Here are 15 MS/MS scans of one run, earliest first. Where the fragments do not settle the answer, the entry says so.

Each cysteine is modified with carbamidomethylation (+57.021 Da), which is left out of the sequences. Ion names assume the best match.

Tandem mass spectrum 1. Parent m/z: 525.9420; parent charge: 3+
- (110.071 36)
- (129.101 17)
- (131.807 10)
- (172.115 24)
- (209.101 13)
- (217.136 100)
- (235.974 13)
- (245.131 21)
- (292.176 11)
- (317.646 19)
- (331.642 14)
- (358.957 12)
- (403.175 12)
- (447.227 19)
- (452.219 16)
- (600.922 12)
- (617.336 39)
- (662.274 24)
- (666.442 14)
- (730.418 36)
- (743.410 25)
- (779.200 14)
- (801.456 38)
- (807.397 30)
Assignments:
110.071 → H immonium
331.642 → b6++
447.227 → y4
617.336 → y6
662.274 → b6
730.418 → y7
801.456 → y8
First choice: MQHAGHIALAVNSAR
Probability: 90%
Calculated mass: 1574.8100 Da
Mass error: -3.7 ppm
Protein match: histidine kinase (NITMOv2_1112, A0A0K2G9B4)
Observed mass: 1574.804 Da

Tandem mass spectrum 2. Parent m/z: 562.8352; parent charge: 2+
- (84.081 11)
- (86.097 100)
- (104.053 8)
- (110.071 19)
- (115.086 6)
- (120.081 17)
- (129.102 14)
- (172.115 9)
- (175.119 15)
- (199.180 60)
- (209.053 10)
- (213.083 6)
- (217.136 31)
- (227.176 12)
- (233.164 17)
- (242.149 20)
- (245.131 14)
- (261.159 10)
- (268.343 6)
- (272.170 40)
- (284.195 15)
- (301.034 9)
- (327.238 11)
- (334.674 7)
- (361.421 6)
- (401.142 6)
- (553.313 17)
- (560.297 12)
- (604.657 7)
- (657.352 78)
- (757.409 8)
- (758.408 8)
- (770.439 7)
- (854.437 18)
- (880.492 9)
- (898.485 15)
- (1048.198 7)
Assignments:
84.081 → K-NH3 immonium
86.097 → L/I immonium
129.102 → y1-H2O
199.180 → a2
227.176 → b2
242.149 → internal-IGA
284.195 → b3
560.297 → y6
657.352 → y7
770.439 → y8
880.492 → y10-H2O
898.485 → y10
First choice: LIGALPPGATSK
Probability: 90%
Calculated mass: 1123.6601 Da
Mass error: -3.8 ppm
Protein match: Putative periplasmic serine endoprotease DegP-like (NITMOv2_2058, A0A0K2GC01)
Observed mass: 1123.656 Da

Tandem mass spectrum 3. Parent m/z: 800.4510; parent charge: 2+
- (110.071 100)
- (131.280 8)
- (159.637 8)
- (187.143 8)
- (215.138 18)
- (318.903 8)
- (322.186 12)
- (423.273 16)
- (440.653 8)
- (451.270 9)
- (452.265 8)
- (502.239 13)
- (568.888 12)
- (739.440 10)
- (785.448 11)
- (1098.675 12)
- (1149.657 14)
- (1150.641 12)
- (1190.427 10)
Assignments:
110.071 → H immonium
187.143 → a2
215.138 → b2
423.273 → a4
451.270 → b4
502.239 → y4
785.448 → y7
1098.675 → b11
1149.657 → y11
First choice: TLVHPAPVIAVHMSK
Probability: 90%
Calculated mass: 1598.8967 Da
Mass error: -5.8 ppm
Protein match: sulfate adenylyltransferase (cysNC, A0A0K2G723)
Observed mass: 1598.887 Da

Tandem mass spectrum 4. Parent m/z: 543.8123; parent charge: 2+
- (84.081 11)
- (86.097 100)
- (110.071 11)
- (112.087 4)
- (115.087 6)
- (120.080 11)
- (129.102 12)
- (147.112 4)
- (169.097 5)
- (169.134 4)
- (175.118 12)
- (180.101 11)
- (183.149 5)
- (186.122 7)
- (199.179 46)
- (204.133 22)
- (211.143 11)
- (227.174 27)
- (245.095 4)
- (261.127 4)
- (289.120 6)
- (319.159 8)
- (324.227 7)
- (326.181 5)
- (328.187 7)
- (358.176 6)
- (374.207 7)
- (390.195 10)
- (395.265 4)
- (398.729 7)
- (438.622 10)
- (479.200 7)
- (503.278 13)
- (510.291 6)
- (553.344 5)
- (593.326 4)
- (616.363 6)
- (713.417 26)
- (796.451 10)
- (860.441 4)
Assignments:
84.081 → K-NH3 immonium
86.097 → L/I immonium
129.102 → y1-H2O
147.112 → y1
183.149 → internal-PL-CO
186.122 → y2-H2O
199.179 → a2
204.133 → y2
211.143 → internal-PL
227.174 → b2
245.095 → internal-M(+15.99)P
261.127 → internal-IM(+15.99)
319.159 → y3
324.227 → internal-PLL
358.176 → internal-IM(+15.99)P
374.207 → b3
390.195 → y4
395.265 → internal-PLLA
503.278 → y5
510.291 → internal-PLLAD
616.363 → y6
713.417 → y7
796.451 → y8-CH4SO
860.441 → y8
First choice: LIM(+15.99)PLLADGK
Probability: 99%
Calculated mass: 1085.6155 Da
Mass error: -5.0 ppm
Protein match: Transcriptional regulatory protein DevR (DosR) (devR, A0A0K2G7Q0)
Observed mass: 1085.610 Da

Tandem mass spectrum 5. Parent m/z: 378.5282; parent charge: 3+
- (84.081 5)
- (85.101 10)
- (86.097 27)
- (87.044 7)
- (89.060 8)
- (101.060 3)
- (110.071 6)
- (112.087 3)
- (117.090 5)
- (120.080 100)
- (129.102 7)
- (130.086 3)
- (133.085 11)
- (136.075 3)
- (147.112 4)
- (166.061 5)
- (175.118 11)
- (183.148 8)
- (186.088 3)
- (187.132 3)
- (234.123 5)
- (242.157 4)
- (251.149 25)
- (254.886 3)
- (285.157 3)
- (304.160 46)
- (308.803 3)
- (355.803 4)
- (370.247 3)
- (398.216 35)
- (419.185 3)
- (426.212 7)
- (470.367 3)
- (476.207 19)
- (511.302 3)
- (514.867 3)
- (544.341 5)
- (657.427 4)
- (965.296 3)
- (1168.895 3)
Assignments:
86.097 → L/I immonium
110.071 → H immonium
112.087 → R-NH3 immonium
120.080 → F immonium
175.118 → y1
251.149 → b2
304.160 → y2
398.216 → b3
419.185 → y3
476.207 → y4
511.302 → b4
First choice: LHFLFGDER
Probability: 99%
Calculated mass: 1132.5665 Da
Mass error: -3.3 ppm
Protein match: 6-phosphogluconolactonase (pgl, A0A0K2G6Y4)
Observed mass: 1132.563 Da

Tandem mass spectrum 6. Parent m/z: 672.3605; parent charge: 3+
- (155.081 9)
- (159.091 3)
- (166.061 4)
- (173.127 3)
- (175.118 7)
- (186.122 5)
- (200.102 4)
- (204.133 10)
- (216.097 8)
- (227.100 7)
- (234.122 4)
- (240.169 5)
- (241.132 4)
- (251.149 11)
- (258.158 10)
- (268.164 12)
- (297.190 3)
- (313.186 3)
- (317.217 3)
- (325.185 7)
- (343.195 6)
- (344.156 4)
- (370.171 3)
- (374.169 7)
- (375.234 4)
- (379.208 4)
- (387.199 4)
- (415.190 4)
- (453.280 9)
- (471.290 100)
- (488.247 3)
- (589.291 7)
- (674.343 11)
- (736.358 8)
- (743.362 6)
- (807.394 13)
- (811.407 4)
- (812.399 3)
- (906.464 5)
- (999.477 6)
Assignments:
175.118 → y1
251.149 → b2
370.171 → y3-NH3
379.208 → b3
387.199 → y3
488.247 → y4
589.291 → y5
736.358 → y6
807.394 → y7
906.464 → y8
First choice: LHQFNKVELVAFTTPDR
Probability: 99%
Calculated mass: 2014.0636 Da
Mass error: -2.0 ppm
Protein match: Serine--tRNA ligase (serS, A0A0K2GAW0)
Observed mass: 2014.060 Da
Another precursor seems to contribute: SQQAIPEFLSTHPSDVTR (3+), giving b2 216.097, b3 344.156, y3 375.234, b4 415.190, y6 674.343, y7 811.407, y9 999.477

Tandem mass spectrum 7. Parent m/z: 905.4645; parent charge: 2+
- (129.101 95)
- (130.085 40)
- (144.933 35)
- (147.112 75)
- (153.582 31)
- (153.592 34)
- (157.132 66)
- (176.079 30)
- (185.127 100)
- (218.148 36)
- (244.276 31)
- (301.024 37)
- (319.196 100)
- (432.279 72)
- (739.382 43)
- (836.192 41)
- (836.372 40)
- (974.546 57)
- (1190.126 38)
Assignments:
129.101 → y1-H2O
130.085 → y1-NH3
147.112 → y1
157.132 → a2
185.127 → b2
218.148 → y2
319.196 → y3
432.279 → y4
836.372 → b7
974.546 → y9
First choice: IAMFCNVEKDAVITAK
Probability: 90%
Calculated mass: 1808.9165 Da
Mass error: -1.1 ppm
Protein match: CTP synthase (pyrG, A0A0K2GFH0)
Observed mass: 1808.914 Da

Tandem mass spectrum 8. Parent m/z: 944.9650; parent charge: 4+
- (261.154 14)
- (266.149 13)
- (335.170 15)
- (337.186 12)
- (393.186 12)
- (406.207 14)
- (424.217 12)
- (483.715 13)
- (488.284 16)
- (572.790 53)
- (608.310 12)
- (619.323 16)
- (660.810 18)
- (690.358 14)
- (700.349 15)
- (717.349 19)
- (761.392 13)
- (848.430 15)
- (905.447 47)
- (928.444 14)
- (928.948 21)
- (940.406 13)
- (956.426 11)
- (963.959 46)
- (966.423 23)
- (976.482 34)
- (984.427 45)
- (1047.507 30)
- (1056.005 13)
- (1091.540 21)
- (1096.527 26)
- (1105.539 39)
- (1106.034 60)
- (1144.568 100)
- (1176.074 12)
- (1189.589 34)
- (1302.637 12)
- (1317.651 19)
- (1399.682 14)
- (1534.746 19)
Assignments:
261.154 → y2
266.149 → internal-PPA
337.186 → internal-PPAA
393.186 → internal-PSHA
424.217 → internal-PAPSA
483.715 → b10-H2O++
488.284 → y4
572.790 → y12++
608.310 → y13++
619.323 → y5
660.810 → b14++
690.358 → y6
700.349 → y15++
717.349 → b15++
761.392 → y7
848.430 → y8
905.447 → y9
928.444 → b19++
928.948 → b19++ isotope
956.426 → a10
963.959 → b20++
966.423 → b10-H2O
976.482 → y10
984.427 → b10
1047.507 → y11
1056.005 → b22++
1096.527 → b23-H2O++
1105.539 → b23++
1106.034 → b23++ isotope
1144.568 → y12
1189.589 → b25++
1302.637 → y14
1399.682 → y15
1534.746 → b16
First choice: DRSHAAGGMTPPAALTPSHAPSVPAPSAPAAGSAAMNINK
Probability: 99%
Calculated mass: 3775.8523 Da
Mass error: -5.7 ppm
Protein match: Uncharacterized protein (NITMOv2_0954, A0A0K2G8V4)
Observed mass: 3775.831 Da

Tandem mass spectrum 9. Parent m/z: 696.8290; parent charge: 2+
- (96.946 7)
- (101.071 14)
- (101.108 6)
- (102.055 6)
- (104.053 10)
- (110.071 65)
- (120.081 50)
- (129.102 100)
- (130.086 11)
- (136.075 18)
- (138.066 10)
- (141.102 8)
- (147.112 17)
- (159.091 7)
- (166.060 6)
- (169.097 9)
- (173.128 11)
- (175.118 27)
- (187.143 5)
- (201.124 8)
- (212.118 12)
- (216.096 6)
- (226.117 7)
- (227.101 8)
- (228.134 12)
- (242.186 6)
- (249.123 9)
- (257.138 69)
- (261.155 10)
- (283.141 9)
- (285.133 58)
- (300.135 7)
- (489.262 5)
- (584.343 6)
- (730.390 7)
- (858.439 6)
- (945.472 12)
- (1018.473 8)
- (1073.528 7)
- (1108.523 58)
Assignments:
101.071 → Q immonium
102.055 → E immonium
104.053 → M immonium
110.071 → H immonium
120.081 → F immonium
141.102 → internal-PA-CO
169.097 → internal-PA
175.118 → y1
257.138 → a2
285.133 → b2
300.135 → internal-PAM
1108.523 → y9
First choice: HFPAMVMQFER
Probability: 60%
Observed mass: 1391.643 Da

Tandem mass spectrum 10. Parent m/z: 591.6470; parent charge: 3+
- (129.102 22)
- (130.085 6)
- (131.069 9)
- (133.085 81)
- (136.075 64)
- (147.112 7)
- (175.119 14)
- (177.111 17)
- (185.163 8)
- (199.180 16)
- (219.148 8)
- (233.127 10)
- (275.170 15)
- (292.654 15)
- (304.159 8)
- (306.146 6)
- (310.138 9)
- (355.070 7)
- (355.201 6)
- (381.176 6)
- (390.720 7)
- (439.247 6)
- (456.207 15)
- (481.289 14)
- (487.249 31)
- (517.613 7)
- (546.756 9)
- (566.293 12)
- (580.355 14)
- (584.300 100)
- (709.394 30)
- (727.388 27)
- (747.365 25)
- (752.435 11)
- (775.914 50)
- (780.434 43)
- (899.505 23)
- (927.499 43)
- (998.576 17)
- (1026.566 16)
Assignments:
129.102 → y1-H2O
130.085 → y1-NH3
136.075 → Y immonium
147.112 → y1
175.119 → b3-H2O++
275.170 → y3
292.654 → y6++
310.138 → internal-PPD
355.201 → b6++
381.176 → internal-PPDA
390.720 → b7++
481.289 → b4
487.249 → y5
566.293 → y6-H2O
580.355 → b5
584.300 → y6
709.394 → b6
747.365 → y7
752.435 → a7
780.434 → b7
899.505 → a8
927.499 → b8
998.576 → a9
1026.566 → b9
First choice: RPLNVEAFVYPPDAGK
Probability: 99%
Calculated mass: 1771.9257 Da
Mass error: -3.7 ppm
Protein match: ATP citrate lyase, alpha subunit (aclA, A0A0K2G940)
Observed mass: 1771.919 Da

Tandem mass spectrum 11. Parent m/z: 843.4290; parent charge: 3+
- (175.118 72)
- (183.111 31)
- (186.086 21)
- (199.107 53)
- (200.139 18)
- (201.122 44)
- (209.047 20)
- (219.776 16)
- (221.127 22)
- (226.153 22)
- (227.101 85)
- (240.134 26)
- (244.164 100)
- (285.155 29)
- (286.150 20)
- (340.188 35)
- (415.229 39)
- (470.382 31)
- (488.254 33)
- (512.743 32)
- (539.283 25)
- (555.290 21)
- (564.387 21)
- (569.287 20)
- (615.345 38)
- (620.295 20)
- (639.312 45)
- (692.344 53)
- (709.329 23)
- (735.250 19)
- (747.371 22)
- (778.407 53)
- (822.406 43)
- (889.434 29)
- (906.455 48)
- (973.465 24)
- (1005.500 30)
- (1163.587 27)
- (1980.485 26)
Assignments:
201.122 → a2
226.153 → y2-H2O
244.164 → y2
285.155 → internal-NLG
340.188 → internal-PEL
415.229 → y4
488.254 → b9++
539.283 → internal-PELAQ
615.345 → y6
778.407 → y7
889.434 → y8-NH3
906.455 → y8
1163.587 → y11
First choice: LDPELAQAHYNLGTVQYSLGNPK
Probability: 90%
Calculated mass: 2527.2707 Da
Mass error: -2.2 ppm
Protein match: Uncharacterized protein (NITMOv2_0793, A0A0K2G8E1)
Observed mass: 2527.265 Da

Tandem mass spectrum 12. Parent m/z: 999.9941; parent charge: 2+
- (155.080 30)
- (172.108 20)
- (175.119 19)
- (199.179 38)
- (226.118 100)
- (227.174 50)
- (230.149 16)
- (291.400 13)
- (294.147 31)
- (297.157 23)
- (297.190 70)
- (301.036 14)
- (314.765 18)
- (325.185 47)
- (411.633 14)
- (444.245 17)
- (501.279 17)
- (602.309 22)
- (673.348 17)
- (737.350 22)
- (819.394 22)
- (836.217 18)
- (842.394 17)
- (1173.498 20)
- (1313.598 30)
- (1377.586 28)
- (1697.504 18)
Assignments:
199.179 → a2
226.118 → internal-APG
227.174 → b2
230.149 → y2-CH4SO
294.147 → y2
325.185 → internal-PGAV
444.245 → y4-CH4SO
602.309 → y6-CH4SO
673.348 → y7-CH4SO
737.350 → y7
842.394 → y17-H2O++
1173.498 → y11
1313.598 → y13-CH4SO
1377.586 → y13
First choice: LLAPGAVGFSSFDAGTVDM(+15.99)K
Probability: 90%
Calculated mass: 1997.9768 Da
Mass error: -1.6 ppm
Protein match: Uncharacterized protein (NITMOv2_4428, A0A0K2GIL4)
Observed mass: 1997.974 Da

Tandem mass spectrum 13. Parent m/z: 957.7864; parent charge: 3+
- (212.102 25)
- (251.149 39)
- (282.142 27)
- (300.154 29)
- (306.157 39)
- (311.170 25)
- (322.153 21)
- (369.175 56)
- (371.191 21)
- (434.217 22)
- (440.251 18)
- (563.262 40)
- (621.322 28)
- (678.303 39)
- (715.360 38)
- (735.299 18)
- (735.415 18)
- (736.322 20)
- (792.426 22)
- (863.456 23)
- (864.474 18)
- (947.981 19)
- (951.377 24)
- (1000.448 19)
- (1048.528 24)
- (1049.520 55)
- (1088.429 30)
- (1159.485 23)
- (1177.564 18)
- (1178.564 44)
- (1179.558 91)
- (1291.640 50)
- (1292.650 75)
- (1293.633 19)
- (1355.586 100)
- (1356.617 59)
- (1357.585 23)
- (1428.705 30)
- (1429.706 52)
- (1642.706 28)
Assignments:
212.102 → b2-H2O
311.170 → b3-H2O
369.175 → b4-NH3
434.217 → y4
563.262 → y5
678.303 → y13++
735.299 → y7
951.377 → y9
1000.448 → b11-NH3
1049.520 → y20++
1088.429 → y10
1159.485 → y11
1355.586 → y13
1642.706 → y15
First choice: QTVGVSDSVSGLVTWPVAHSEGDEGMAR
Probability: 90%
Calculated mass: 2870.3505 Da
Mass error: -4.6 ppm
Protein match: Radical SAM core domain-containing protein (NITMOv2_1729, A0A0K2GBA0)
Observed mass: 2870.337 Da

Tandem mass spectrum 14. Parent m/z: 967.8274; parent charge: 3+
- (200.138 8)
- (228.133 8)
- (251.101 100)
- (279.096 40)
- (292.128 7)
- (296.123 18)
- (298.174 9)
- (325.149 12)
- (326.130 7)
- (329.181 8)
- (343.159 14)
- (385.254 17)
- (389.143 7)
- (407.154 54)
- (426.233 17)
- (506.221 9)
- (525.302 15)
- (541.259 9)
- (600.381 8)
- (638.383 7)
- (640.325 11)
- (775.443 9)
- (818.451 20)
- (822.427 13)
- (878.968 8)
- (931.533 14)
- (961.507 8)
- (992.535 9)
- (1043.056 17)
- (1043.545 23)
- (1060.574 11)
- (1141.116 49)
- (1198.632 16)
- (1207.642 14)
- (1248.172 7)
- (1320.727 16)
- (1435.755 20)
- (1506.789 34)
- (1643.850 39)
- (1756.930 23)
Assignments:
200.138 → internal-QV-CO
228.133 → internal-QV
251.101 → a2
279.096 → b2
292.128 → internal-YQ
298.174 → internal-PVT
329.181 → internal-VTGA
343.159 → internal-QVD
385.254 → y3
389.143 → b3-H2O
407.154 → b3
426.233 → internal-PVTGA
506.221 → b4
525.302 → internal-PVTGAV
600.381 → y5
818.451 → y7
822.427 → y14++
878.968 → y15++
931.533 → y8
992.535 → y18++
1043.056 → y19++
1043.545 → y9-NH3
1060.574 → y9
1141.116 → y21++
1198.632 → y22++
1207.642 → y10
1248.172 → y23++
1320.727 → y11
1435.755 → y12
1506.789 → y13
1643.850 → y14
1756.930 → y15
First choice: DYQVDPVTGAVLHADLFEISMSKPIR
Probability: 99%
Calculated mass: 2900.4742 Da
Mass error: -4.8 ppm
Protein match: Large ribosomal subunit protein bL25 (rplY, A0A0K2G7Z5)
Observed mass: 2900.460 Da

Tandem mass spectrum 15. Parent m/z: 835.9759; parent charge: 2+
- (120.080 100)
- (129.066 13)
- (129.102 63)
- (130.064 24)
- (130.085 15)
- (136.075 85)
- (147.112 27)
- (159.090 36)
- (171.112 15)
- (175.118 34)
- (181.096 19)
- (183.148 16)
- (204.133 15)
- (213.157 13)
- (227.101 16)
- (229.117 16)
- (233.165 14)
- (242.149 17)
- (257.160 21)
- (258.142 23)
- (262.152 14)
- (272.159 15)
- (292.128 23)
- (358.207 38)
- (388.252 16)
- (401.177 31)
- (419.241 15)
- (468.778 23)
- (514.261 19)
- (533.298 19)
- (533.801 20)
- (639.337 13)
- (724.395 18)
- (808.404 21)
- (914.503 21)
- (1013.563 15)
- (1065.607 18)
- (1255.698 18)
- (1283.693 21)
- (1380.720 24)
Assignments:
120.080 → F immonium
129.102 → y1-H2O
130.085 → y1-NH3
147.112 → y1
257.160 → y2-H2O
258.142 → y2-NH3
388.252 → y3
401.177 → b3
419.241 → b7++
468.778 → b8++
514.261 → b4
533.298 → b9++
533.801 → b9++ isotope
724.395 → b6
1065.607 → b9
1255.698 → a11
1283.693 → b11
First choice: REDIPLLVEAFLQK
Probability: 99%
Calculated mass: 1669.9403 Da
Mass error: -1.8 ppm
Protein match: Transcriptional regulatory protein ZraR (zraR, A0A0K2GHG5)
Observed mass: 1669.937 Da

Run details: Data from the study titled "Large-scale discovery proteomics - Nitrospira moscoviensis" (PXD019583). The material is from Nitrospira moscoviensis. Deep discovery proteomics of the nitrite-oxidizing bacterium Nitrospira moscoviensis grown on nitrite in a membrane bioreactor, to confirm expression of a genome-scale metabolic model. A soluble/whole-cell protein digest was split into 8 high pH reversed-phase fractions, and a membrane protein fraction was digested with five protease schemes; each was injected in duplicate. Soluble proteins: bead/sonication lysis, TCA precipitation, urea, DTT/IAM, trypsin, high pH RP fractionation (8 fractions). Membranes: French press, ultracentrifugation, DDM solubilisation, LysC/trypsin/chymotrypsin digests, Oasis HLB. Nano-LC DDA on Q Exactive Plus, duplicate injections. Conditions of this sample: run type: fraction series; strain: M-1; genome: NZ_CP011801.1; material: cells; medium: NOB mineral salts medium with nitrite; setting: membrane bioreactor, steady state; extract: soluble protein fraction, high pH reversed-phase fractionated; fraction: high pH fraction 6. Protease used: trypsin.